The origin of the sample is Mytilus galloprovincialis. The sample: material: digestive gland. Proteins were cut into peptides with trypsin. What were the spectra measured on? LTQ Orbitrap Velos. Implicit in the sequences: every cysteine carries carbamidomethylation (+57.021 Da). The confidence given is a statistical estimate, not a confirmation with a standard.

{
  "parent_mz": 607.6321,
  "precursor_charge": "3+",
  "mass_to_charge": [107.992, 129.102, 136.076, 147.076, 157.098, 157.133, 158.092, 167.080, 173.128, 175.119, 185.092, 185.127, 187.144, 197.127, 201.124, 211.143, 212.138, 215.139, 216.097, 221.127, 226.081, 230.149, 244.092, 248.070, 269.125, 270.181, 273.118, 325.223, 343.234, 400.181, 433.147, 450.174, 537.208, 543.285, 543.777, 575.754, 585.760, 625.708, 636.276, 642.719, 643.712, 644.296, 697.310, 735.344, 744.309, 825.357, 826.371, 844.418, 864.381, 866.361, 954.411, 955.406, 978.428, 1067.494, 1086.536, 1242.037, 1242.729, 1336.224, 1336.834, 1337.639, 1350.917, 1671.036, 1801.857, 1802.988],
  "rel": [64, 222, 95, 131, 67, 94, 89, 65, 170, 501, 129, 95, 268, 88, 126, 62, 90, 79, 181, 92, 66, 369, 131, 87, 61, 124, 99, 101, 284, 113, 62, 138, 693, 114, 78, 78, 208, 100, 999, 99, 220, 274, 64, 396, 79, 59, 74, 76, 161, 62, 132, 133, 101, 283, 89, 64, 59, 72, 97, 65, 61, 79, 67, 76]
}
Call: TKIPSSQTNEVVSCDR
Probability correct: 0.99
Chemical formula: C73H125N23O29S; Calculated monoisotopic mass: 1819.8734 Da; Error: +0.6 ppm; Cleavages seen: 9 of 15; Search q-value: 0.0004; Source protein: F5/8 type C domain-containing protein (MGAL_10B001669, A0A8B6BIE3); Protein's organism: Mytilus galloprovincialis; Measured neutral mass: 1819.874 Da
Peak identities:
175.119  y1
450.174  y3
537.208  y4
636.276  y5
735.344  y6
864.381  y7
978.428  y8
230.149  b2
343.234  b3
1086.536  b10
543.777  b10^2
158.092  y1-17
273.118  y2-17
433.147  y3-17
212.138  b2-18
325.223  b3-18
157.098  PS-28 internal
167.080  PS-18 internal
185.092  PS internal
211.143  IP internal
216.097  SQ internal
226.081  NE-18 internal
244.092  NE internal
248.070  SC internal
400.181  PSSQ internal